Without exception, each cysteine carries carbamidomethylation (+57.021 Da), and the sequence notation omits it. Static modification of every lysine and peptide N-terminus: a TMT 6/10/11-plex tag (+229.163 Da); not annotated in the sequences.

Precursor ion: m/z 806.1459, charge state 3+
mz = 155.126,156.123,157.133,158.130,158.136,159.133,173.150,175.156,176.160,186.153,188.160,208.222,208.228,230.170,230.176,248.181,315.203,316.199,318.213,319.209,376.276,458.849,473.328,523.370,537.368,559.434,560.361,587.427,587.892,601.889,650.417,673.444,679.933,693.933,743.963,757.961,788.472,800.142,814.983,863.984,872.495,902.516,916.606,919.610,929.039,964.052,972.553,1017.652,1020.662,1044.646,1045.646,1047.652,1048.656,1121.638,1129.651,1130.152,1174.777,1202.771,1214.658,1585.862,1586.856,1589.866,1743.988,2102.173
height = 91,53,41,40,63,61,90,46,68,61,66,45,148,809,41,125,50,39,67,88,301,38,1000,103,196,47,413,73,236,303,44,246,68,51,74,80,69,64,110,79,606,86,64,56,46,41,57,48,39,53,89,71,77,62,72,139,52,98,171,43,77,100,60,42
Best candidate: KKEEPSQNDISPK, probability 99%
Modifications: only the fixed ones; Molecular formula: C95[13C]16H186N22[15N]4O32; Error: +0.6 ppm; Matched intensity: 64%; Backbone bonds with an ion: 11 of 12; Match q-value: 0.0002; Organism: Homo sapiens; Precursor neutral mass: 2415.416 Da; Residues whose order the peaks leave open: K2-E3
Annotation:
  376.28 y1
  473.33 y2
  560.36 y3
  673.44 y4
  788.47 y5
  902.52 y6
  1214.66 y9
  587.43 b1
  537.37 b3++
  1202.77 b4
  601.89 b4++
  650.42 b5++
  693.93 b6++
  757.96 b7++
  814.98 b8++
  1743.99 b9
  872.50 b9++
  929.04 b10++
  972.55 b11++
  863.98 b9-NH3++
  559.43 a1
  1174.78 a4
  800.14 precursor-H2O+++
  230.17 cleaved tag

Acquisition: Taxon: Homo sapiens. The sample: run type: fraction series; material: cells; fraction: 5. Peptides were produced with trypsin as the protease. MS2 spectra: HCD, acquired on Q Exactive HF.